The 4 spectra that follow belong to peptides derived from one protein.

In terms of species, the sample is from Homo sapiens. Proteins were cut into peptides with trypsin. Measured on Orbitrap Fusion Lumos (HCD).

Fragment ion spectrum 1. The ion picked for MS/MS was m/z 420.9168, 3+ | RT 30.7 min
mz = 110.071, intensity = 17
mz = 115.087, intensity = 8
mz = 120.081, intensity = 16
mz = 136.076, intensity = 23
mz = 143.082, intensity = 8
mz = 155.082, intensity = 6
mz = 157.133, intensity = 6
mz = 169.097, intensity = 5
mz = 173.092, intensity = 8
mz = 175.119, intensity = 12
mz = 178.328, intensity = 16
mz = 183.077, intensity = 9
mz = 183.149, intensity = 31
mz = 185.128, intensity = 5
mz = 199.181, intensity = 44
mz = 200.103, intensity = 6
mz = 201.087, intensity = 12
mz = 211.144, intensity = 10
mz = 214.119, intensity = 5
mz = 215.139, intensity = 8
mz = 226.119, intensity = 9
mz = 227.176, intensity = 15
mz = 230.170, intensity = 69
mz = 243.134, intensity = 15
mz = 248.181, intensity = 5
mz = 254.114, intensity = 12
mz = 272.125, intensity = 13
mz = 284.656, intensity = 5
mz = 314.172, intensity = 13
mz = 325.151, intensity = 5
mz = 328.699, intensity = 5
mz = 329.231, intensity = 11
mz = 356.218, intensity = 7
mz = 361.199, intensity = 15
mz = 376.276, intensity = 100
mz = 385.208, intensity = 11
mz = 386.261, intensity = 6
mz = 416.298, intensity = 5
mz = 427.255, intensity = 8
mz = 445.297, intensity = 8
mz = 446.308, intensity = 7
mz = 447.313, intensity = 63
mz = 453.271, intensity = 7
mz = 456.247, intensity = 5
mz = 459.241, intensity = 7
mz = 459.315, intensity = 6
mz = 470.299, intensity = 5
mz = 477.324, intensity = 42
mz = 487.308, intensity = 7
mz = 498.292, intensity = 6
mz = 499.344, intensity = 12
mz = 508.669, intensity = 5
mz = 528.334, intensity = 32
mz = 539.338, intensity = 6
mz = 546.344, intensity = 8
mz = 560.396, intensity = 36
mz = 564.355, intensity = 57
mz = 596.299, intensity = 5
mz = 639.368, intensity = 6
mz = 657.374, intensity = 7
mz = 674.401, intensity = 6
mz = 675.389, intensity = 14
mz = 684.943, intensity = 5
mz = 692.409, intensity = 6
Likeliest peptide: LLEAAAQSTK[TMT6plex] (prob. 0.99)
Matched peaks: 376.28 y1+, 230.17 intact tag, 564.36 y3+, 199.18 a2+, 477.32 y2+, 227.18 b2+, 675.39 y4-NH3+, 314.17 LEA internal, 272.13 EAA internal, 254.11 EAA-H2O internal, 385.21 LEAA internal, 427.26 b4+, 546.34 y3-H2O+, 453.27 y7++, 356.22 b3+, 459.32 y2-H2O+, 674.40 y4-H2O+, 692.41 y4+, 498.29 b5+, 214.12 AAA internal, 470.30 a5+

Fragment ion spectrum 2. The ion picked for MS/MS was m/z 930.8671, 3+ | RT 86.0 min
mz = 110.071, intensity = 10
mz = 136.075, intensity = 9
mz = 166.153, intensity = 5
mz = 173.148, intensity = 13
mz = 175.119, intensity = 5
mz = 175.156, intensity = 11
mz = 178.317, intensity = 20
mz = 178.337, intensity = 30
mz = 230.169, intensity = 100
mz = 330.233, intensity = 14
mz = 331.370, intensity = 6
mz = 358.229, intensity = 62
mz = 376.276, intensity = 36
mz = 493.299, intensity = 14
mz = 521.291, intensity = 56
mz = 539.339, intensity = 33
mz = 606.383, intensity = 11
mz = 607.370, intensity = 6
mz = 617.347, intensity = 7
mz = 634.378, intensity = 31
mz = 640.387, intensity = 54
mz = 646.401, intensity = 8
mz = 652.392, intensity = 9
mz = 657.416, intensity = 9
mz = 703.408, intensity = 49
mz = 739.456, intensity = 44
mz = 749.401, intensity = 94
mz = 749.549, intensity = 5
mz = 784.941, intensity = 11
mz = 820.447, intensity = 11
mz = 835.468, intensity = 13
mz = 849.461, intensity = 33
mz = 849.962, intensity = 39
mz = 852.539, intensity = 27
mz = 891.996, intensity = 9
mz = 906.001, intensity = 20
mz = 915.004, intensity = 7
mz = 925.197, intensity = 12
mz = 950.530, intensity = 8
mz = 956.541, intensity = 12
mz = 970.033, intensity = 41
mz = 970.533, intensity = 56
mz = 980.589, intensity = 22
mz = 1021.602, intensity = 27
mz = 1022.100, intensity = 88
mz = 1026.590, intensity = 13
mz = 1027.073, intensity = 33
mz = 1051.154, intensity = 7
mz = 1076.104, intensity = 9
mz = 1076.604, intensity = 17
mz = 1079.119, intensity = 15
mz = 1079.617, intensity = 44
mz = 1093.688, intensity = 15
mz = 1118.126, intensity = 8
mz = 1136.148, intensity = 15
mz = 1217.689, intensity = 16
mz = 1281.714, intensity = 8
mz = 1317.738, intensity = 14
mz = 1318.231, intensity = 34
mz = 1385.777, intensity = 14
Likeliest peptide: [TMT6plex]-QYIN[Deamidated]AIK[TMT6plex]DYELQLVTYK[TMT6plex] (prob. 0.99)
Matched peaks: 230.17 intact tag, 749.40 b4+, 358.23 b1+, 521.29 b2+, 970.53 b12++ 13C, 640.39 y3+, 703.41 b8++, 739.46 y4+, 970.03 b12++, 849.96 b10++ 13C, 376.28 y1+, 849.46 b10++, 539.34 y2+, 634.38 b3+, 852.54 y5+, 1021.60 y13++, 980.59 y6+, 906.00 b11++, 1076.60 b14++ 13C, 1093.69 y7+, 1079.12 y14++, 330.23 a1+, 1385.78 y9+, 493.30 a2+, 925.20 precursor-NH3+++, 820.45 b5+, 606.38 a3+, 784.94 b9++, 657.42 N[Deamidated]AIK[TMT6plex] internal, 136.08 imm(Y), 1076.10 b14++, 1118.13 b15-NH3++, 617.35 b3-NH3+

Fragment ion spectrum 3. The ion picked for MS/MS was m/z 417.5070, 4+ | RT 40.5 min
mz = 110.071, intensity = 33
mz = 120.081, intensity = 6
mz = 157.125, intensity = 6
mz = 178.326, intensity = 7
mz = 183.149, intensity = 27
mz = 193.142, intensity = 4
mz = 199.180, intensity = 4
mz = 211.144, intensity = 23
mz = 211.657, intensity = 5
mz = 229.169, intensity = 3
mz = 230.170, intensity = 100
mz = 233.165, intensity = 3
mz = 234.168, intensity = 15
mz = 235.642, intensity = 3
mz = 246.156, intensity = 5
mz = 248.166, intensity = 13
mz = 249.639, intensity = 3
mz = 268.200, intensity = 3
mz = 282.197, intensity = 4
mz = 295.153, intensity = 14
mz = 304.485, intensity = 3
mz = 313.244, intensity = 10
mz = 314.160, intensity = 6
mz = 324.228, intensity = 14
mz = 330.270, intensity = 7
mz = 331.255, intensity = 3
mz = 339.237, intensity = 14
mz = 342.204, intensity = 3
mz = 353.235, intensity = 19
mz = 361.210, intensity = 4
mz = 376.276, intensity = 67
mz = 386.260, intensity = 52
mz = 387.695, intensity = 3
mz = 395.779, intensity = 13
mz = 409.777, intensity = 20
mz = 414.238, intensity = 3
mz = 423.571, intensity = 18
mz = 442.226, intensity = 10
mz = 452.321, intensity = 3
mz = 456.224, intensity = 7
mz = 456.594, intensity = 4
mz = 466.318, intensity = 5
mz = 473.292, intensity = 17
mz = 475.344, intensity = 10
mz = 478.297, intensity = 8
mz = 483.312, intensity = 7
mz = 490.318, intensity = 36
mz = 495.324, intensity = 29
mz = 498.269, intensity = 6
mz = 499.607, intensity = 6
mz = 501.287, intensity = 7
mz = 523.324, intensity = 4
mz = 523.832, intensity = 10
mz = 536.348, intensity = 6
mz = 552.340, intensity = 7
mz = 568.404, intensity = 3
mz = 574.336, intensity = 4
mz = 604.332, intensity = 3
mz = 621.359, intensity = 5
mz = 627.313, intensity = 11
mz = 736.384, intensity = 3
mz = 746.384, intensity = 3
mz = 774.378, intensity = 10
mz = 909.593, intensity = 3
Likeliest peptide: HK[TMT6plex]PLLIDMNK[TMT6plex] (prob. 0.99)
Matched peaks: 230.17 intact tag, 376.28 y1+, 490.32 y2+, 110.07 imm(H), 495.32 b2+, 409.78 b5++, 353.24 b4++, 473.29 y2-NH3+, 324.23 PLL internal, 248.17 b2++, 523.83 b7++, 478.30 b2-NH3+, 552.34 PLLID internal, 621.36 y3+, 466.32 b6++, 604.33 y3-NH3+, 568.40 K[TMT6plex]PL internal, 736.38 y4+, 342.20 LID internal

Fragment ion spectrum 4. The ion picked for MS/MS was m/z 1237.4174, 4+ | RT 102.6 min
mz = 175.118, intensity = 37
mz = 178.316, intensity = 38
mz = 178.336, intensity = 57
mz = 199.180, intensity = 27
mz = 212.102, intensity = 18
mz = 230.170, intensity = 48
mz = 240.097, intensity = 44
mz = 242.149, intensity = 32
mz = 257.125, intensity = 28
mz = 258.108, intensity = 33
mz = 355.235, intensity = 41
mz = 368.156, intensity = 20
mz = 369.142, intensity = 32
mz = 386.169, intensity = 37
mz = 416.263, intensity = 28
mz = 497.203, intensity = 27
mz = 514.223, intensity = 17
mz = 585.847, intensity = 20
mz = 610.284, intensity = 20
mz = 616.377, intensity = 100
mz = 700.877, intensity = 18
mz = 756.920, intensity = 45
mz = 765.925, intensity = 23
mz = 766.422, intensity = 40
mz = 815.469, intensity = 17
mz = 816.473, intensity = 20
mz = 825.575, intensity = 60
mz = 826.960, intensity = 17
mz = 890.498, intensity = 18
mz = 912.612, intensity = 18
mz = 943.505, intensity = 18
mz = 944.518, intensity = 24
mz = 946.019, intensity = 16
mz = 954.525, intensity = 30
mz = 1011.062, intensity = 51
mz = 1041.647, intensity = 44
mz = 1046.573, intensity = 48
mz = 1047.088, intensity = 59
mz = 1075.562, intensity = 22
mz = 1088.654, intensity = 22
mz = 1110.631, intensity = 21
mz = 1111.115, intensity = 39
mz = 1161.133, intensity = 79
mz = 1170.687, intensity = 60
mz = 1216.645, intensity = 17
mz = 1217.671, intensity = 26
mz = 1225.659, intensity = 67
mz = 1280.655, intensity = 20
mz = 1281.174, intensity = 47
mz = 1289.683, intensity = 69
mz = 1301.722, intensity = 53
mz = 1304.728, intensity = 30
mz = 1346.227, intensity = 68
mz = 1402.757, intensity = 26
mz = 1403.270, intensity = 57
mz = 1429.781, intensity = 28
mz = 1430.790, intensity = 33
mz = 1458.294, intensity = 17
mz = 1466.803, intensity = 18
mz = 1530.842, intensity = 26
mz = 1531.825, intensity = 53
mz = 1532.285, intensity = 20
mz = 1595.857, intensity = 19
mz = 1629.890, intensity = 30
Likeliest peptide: LLQLK[TMT6plex]SEEMQTVQQEQLLQETQALQQSFLSEK[TMT6plex]DSLLQR (prob. 0.99)
Matched peaks: 616.38 y5+, 1161.13 y18++, 1289.68 y20++, 1346.23 y21++, 1225.66 y19++, 1170.69 b8+, 825.58 b5+, 1403.27 y22++ 13C, 1301.72 b9+, 1011.06 y15++, 1046.57 y16++, 230.17 intact tag, 1281.17 y20-NH3++, 756.92 b11-H2O++, 240.10 QE-H2O internal, 1041.65 b7+, 355.24 b3+, 766.42 b11++ 13C, 386.17 QQE internal, 175.12 y1+, 1430.79 b10+ 13C, 258.11 QE internal, 242.15 LQ internal, 954.53 y14++, 1304.73 y9+, 1629.89 b12+, 416.26 y3+, 257.13 QQ internal, 1429.78 b10+, 199.18 a2+, 1530.84 b11+, 1402.76 y22++, 765.93 b11++, 1088.65 y7+, 1110.63 y17++, 368.16 QQE-H2O internal, 585.85 b8++, 1466.80 y23++, 890.50 y13++, 943.51 b14++, 912.61 b6+, 1458.29 y23-NH3++, 514.22 QQEQ internal, 815.47 b12++, 1216.65 y19-H2O++, 946.02 y14-NH3++

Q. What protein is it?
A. Plectin (PLEC, Q15149).